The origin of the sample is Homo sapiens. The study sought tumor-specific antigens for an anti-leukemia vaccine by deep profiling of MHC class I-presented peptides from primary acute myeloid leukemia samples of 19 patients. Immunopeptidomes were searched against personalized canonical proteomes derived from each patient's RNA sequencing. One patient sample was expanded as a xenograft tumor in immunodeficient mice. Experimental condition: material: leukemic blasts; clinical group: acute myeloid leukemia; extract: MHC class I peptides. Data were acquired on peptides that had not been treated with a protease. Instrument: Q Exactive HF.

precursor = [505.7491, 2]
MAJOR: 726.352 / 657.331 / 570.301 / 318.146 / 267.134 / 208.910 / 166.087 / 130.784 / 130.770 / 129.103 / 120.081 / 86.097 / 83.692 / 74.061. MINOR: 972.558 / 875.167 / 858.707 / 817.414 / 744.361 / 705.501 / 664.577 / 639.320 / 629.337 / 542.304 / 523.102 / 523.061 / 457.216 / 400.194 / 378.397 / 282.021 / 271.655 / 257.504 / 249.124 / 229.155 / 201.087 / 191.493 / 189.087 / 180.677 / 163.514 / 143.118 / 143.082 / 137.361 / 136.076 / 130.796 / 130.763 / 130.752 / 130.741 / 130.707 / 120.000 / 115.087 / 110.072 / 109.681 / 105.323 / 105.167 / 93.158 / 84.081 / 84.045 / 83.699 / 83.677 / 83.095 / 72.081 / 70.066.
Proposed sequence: GRADGISSTF 0.99
Modifications: none
Calculated monoisotopic mass: 1009.4829 Da
Mass error: +0.8 ppm
Cleavages seen: 6 of 9
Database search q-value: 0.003
Species: Homo sapiens
Precursor neutral mass: 1009.484 Da
Order not fixed by the main ion series: G1-D4
Peak identities: y1+ = 166.09, y2+ = 267.13, b4+ = 400.19, b5+ = 457.22, b6+ = 570.30, b7+ = 657.33, b8+ = 744.36, y2-H2O+ = 249.12, b7-H2O+ = 639.32, b8-H2O+ = 726.35, a6+ = 542.30, a7+ = 629.34, internal ST = 189.09, imm T = 74.06, imm L/I = 86.10, imm F = 120.08